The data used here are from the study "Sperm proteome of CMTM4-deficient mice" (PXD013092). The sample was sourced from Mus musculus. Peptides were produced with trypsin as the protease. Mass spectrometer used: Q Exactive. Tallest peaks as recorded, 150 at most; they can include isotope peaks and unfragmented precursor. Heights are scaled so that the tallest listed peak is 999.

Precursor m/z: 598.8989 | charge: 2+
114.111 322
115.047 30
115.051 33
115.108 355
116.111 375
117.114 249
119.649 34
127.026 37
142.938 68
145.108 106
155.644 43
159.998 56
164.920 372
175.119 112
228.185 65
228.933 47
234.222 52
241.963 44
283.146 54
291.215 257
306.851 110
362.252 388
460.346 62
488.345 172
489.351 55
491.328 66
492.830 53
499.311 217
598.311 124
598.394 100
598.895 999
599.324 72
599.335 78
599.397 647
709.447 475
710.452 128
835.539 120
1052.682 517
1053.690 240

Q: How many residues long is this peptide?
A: Number of residues: 7.

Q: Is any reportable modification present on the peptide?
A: Yes. Mods: an iTRAQ 4-plex tag on the N-terminus, an iTRAQ 4-plex tag on K2 and an iTRAQ 4-plex tag on K7.

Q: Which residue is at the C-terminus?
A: Lysine (K)

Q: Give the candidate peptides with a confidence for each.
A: (+144.10)-AK(+144.10)PLHAK(+144.10) [90%]

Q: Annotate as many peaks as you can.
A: 114.11: tag reporter; 115.11: tag reporter; 116.11: tag reporter; 117.11: tag reporter; 145.11: intact tag; 291.22: y1; 362.25: y2; 460.35: a2; 488.35: b2; 489.35: b2 13C; 491.33: y6^2; 499.31: y3; 598.90: precursor^2; 599.40: precursor^2 13C; 709.45: y5; 710.45: y5 13C; 835.54: b5

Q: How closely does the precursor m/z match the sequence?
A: Calculated m/z: 598.8956; error: +5.5 ppm.